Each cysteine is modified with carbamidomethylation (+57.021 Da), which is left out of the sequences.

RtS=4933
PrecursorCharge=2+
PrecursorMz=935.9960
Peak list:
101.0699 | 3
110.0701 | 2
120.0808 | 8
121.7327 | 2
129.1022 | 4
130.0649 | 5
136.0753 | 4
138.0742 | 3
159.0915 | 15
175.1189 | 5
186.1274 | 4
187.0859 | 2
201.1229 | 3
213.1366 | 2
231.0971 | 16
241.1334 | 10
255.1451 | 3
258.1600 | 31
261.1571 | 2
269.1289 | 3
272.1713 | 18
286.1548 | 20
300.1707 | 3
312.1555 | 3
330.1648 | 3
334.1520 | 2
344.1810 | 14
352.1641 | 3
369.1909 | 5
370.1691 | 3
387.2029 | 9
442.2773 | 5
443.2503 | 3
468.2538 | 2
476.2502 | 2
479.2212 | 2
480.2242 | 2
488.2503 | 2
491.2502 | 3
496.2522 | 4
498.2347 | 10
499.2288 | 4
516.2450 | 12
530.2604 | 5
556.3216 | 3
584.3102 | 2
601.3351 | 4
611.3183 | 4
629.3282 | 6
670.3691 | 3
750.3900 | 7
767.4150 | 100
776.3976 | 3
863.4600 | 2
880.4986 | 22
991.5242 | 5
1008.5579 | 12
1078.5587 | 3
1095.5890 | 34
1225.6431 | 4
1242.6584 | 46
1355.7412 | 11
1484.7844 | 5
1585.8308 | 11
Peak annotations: 101.0699 = Imm-Q, 120.0808 = Imm-F, 159.0915 = Imm-W, 175.1189 = y1, 201.1229 = internal-VT, 231.0971 = internal-TE, 255.1451 = y2-NH3, 258.1600 = a2, 261.1571 = internal-IF, 272.1713 = y2, 286.1548 = b2, 312.1555 = internal-VTE-H2O, 330.1648 = internal-VTE, 344.1810 = internal-TEI, 369.1909 = b3-H2O, 387.2029 = b3, 442.2773 = y4, 443.2503 = internal-VTEI, 476.2502 = internal-IFSQ, 488.2503 = a4, 491.2502 = internal-TEIF, 496.2522 = internal-PNNGL, 498.2347 = b4-H2O, 516.2450 = b4, 556.3216 = y5, 601.3351 = a5, 611.3183 = b5-H2O, 629.3282 = b5, 670.3691 = y6, 750.3900 = y7-NH3, 767.4150 = y7, 776.3976 = b6, 880.4986 = y8, 991.5242 = y9-NH3, 1008.5579 = y9, 1078.5587 = y10-NH3, 1095.5890 = y10, 1242.6584 = y11, 1355.7412 = y12, 1484.7844 = y13, 1585.8308 = y14
Top hit: WVTEIFSQIPNNGLPR (confidence 0.99)
Elemental formula: C86H131N23O24
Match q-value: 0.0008
Species: Homo sapiens
Neutral mass: 1869.977 Da

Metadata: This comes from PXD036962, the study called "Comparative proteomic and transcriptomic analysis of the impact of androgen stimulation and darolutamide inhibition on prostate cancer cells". Species of origin: Homo sapiens. Sample details: strain: VCaP; material: prostate cancer cell line. Enzyme: trypsin. Precursors were fragmented using HCD; instrument: Q Exactive Plus.